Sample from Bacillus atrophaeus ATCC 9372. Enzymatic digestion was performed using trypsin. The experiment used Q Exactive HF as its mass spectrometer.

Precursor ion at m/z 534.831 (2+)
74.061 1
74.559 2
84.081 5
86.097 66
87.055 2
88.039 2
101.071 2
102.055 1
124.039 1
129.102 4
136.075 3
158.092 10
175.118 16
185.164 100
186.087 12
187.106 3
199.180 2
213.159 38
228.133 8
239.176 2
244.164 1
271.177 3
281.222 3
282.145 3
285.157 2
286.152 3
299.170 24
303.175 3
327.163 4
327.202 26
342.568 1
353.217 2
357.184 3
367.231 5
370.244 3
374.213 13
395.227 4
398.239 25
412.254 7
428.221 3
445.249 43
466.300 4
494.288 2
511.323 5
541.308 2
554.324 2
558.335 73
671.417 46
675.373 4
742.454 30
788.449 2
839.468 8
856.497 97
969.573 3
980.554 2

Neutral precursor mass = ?
1067.647 Da, which is the difference m/z − 1.00728 multiplied by 2.

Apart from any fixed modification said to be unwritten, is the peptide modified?
None to report.

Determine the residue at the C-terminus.
R = arginine.

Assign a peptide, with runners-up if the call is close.
1. VINALIAAQR (prob. 99%)

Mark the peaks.
imm. L/I: 86.097
imm. N: 87.055
imm. Q: 101.071
y1-NH3: 158.092
y1: 175.118
a2: 185.164
int. NA: 186.087
b2: 213.159
int. IN: 228.133
y2-NH3: 286.152
int. INA: 299.170
y2: 303.175
b3: 327.202
y3-NH3: 357.184
a4: 370.244
y3: 374.213
b4: 398.239
int. INAL: 412.254
y4-NH3: 428.221
y4: 445.249
b5: 511.323
y5-NH3: 541.308
y5: 558.335
y6: 671.417
y7: 742.454
y8-NH3: 839.468
y8: 856.497
y9: 969.573